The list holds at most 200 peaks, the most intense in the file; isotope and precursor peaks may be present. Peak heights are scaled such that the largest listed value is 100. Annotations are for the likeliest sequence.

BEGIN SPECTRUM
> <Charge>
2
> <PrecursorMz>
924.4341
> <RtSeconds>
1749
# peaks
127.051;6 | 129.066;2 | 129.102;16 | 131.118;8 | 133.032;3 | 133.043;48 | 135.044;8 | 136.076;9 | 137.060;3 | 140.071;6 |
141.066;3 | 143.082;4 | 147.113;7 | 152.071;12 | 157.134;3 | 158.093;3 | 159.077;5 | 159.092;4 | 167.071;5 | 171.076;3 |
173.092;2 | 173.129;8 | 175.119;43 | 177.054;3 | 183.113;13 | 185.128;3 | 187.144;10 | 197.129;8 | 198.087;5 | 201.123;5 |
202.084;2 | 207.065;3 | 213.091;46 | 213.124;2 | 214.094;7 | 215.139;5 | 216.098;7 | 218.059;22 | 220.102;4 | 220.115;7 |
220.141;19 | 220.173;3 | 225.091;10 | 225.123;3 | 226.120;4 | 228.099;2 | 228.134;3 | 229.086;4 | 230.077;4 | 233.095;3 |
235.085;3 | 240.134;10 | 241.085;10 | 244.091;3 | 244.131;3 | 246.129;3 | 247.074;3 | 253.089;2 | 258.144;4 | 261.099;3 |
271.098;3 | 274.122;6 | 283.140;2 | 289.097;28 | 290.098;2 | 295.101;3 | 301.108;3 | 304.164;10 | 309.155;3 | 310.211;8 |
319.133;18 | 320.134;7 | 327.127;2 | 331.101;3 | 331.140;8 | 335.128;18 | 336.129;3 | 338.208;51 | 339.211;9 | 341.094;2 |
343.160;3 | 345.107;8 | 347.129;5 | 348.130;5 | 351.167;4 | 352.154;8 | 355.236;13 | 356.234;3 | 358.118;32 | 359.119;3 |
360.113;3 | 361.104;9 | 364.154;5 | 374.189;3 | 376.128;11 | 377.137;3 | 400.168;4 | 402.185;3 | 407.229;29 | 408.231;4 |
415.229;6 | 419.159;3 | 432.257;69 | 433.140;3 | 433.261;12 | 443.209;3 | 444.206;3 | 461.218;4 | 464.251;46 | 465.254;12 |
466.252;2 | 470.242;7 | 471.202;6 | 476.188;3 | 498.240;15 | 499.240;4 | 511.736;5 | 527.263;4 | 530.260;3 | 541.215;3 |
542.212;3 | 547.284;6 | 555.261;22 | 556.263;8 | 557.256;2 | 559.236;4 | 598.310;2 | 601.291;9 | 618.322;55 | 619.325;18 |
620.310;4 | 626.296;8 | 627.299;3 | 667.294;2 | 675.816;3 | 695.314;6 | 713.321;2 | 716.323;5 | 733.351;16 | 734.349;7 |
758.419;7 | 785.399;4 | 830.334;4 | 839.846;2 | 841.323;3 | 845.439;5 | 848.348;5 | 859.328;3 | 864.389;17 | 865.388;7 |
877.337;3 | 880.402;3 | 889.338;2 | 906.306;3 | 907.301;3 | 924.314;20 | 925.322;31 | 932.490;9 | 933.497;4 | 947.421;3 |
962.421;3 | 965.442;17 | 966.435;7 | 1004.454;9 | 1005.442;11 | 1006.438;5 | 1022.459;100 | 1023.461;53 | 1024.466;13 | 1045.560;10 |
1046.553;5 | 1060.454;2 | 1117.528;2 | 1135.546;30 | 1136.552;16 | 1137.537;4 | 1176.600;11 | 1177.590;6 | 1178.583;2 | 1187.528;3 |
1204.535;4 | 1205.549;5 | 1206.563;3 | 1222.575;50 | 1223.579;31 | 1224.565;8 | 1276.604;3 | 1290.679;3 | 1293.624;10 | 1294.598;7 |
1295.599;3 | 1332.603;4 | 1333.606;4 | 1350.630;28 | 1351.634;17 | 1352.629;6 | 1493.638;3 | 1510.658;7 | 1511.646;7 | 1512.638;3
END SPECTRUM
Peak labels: y1 +R = 175.119, y2 +E = 304.164, y3 +K = 432.257, y4 +D = 547.284, y5 +A = 618.322, y6 +D = 733.351, y7 +M = 864.389, y8 +T = 965.442, y9 +G = 1022.459, y9^2 = 511.736, y10 +I = 1135.546, y11 +S = 1222.575, y12 +A = 1293.624, y13 +G = 1350.630, y13^2 = 675.816, y14 +C(cam) = 1510.658, b2 +(pyro)-QL = 225.123, b3 +L = 338.208, b4 +C(cam) = 498.240, b5 +G = 555.261, b6 +A = 626.296, b7 +S = 713.321, y1-NH3 = 158.093, y3-NH3 = 415.229, y4-NH3 = 530.260, y5-NH3 = 601.291, y6-NH3 = 716.323, y8-H2O = 947.421, y9-H2O = 1004.454, y9-NH3 = 1005.442, y10-H2O = 1117.528, y11-NH3 = 1205.549, y12-NH3 = 1276.604, y13-NH3 = 1333.606, y14-NH3 = 1493.638, b7-H2O = 695.314, a2 = 197.129, a3 = 310.211, a4 = 470.242, a5 = 527.263, internal GA = 129.066, internal AS-H2O = 141.066, internal AS = 159.077, internal SI-CO = 173.129, internal SI-H2O = 183.113, internal GAS-H2O = 198.087, internal SI = 201.123, internal GAS = 216.098, internal C(cam)G = 218.059, internal TM = 233.095, internal KE-H2O = 240.134, internal DK = 244.131, internal LC(cam)-CO = 246.129, internal MD = 247.074, internal KE = 258.144, internal LC(cam) = 274.122, internal C(cam)GA = 289.097, internal C(cam)GAS = 376.128, internal LC(cam)GA = 402.185, internal TMDA = 419.159, internal MDAD = 433.140, imm C(cam) = 133.043, internal C(cam)GA iso1 = 290.098, b3 iso1 = 339.211, y3 iso1 = 433.261, b4 iso1 = 499.240, b5 iso1 = 556.263, y5 iso1 = 619.325, b6 iso1 = 627.299, y6 iso1 = 734.349, y7 iso1 = 865.388, y9-NH3 iso1 = 1006.438, y9 iso1 = 1023.461, y9 iso2 = 1024.466, y10 iso1 = 1136.552, y11 iso1 = 1223.579, y13 iso1 = 1351.634, y13 iso2 = 1352.629
Proposed peptide: (pyro)-QLLC(cam)GASIGTMDADKER (confidence 99%)
Molecular formula: C75H126N22O28S2; Calculated mass: 1846.8553 Da; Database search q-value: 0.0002; Source protein: Inosine-5'-monophosphate dehydrogenase 2 (IMD2, P38697); Species: Saccharomyces cerevisiae; Neutral mass: 1846.854 Da

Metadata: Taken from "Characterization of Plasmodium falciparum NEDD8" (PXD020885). The sample was taken from Saccharomyces cerevisiae. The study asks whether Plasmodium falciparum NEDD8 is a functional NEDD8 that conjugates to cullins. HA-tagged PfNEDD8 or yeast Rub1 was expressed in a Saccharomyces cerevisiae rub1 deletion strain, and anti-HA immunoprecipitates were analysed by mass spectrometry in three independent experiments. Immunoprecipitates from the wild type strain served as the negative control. Recorded for this sample: strain: BY4741; material: anti-HA immunoprecipitate of cell lysate; genotype: rub1 deletion expressing HA-tagged P. falciparum NEDD8; treatment: anti-HA immunoprecipitation; medium: YPD; extract: in-gel tryptic digest. The digestion used trypsin. Spectra were recorded on Q Exactive HF using HCD fragmentation.